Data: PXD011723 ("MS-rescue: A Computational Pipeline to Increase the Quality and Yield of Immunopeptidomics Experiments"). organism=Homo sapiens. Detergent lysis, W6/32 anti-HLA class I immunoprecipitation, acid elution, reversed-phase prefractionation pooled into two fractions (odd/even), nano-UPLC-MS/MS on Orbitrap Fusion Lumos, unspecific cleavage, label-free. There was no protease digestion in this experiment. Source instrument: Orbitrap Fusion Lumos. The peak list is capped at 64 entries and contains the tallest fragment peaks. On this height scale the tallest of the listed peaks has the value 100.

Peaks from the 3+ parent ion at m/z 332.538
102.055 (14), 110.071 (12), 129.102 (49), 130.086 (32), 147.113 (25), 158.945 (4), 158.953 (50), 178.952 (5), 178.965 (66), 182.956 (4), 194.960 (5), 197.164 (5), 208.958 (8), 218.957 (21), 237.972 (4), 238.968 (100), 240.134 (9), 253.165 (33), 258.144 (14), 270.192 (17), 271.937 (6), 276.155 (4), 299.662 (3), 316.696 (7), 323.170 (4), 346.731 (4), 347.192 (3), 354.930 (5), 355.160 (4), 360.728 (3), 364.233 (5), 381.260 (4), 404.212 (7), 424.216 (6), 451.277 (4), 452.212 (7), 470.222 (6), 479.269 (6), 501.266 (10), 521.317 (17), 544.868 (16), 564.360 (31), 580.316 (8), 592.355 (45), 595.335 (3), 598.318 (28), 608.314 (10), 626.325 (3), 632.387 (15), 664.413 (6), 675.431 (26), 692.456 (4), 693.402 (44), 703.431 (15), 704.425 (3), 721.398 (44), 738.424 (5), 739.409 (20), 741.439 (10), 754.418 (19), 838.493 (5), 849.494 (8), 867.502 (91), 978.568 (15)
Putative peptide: KLRPPGAEK (confident, 99%)
Modifications: none
Chemical formula: C44H78N14O12
Explained intensity: 33%
Backbone bonds with an ion: 8 of 8
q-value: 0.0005
Measured neutral mass: 994.592 Da
Stretches of unproven order: none
Annotation: {"y1": 147.113, "y2": 276.155, "y3": 347.192, "y4": 404.212, "y5": 501.266, "y6": 598.318, "y6^2": 299.662, "y7": 754.418, "y8": 867.502, "b7^2": 360.728, "b8": 849.494, "y1-18": 129.102, "y1-17": 130.086, "y2-18": 258.144, "b3-17": 381.260, "b6-17": 632.387, "b6-17^2": 316.696, "PPGA internal": 323.170, "PGAE internal": 355.160, "PPGAE internal": 452.212, "immonium E": 102.055}